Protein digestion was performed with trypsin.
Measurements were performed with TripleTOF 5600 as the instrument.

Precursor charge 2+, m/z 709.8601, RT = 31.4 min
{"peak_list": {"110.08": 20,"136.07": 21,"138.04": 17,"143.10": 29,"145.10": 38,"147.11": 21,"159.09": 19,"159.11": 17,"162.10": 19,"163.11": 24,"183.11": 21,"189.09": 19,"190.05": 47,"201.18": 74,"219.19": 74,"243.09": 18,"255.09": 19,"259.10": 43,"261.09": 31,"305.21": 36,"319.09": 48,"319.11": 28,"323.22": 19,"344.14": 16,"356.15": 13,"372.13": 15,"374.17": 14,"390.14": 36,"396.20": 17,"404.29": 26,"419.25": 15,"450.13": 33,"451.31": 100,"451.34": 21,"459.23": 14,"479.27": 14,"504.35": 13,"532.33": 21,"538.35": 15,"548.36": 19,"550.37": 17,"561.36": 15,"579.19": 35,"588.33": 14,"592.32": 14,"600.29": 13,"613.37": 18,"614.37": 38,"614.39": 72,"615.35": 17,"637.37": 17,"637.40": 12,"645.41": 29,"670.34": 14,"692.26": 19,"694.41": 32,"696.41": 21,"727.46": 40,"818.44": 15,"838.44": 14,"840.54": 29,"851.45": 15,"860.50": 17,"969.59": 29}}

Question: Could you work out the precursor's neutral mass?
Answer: The neutral mass is 1417.706 Da, from (m/z − 1.00728) × 2.

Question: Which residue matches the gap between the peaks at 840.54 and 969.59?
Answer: The separation is 129.05, consistent with glutamate (E) at residue mass 129.04.

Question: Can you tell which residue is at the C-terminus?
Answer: Lysine [K].

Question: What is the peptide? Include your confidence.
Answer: [Acetyl]-M[Oxidation]EMELIYK[iTRAQ8plex] (99%)

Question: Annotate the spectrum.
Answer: 451.31: y1 | 614.39: y2 | 727.46: y3 | 840.54: y4 | 969.59: y5 | 615.35: y7^2 | 190.05: b1 | 319.09: b2 | 450.13: b3 | 579.19: b4 | 692.26: b5 | 255.09: b2-CH4SO | 136.07: Y immonium | 305.21: whole tag

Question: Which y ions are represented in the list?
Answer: y1, y2, y3, y4, y5 and y7.

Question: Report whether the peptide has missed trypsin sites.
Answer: Count: 0.

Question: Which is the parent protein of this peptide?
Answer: BAHD acyltransferase (Ahy_B03g061847, A0A444ZS56), residues 1 to 8.

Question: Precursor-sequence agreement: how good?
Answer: Referenced to the computed m/z of 709.8643, the error is -5.9 ppm.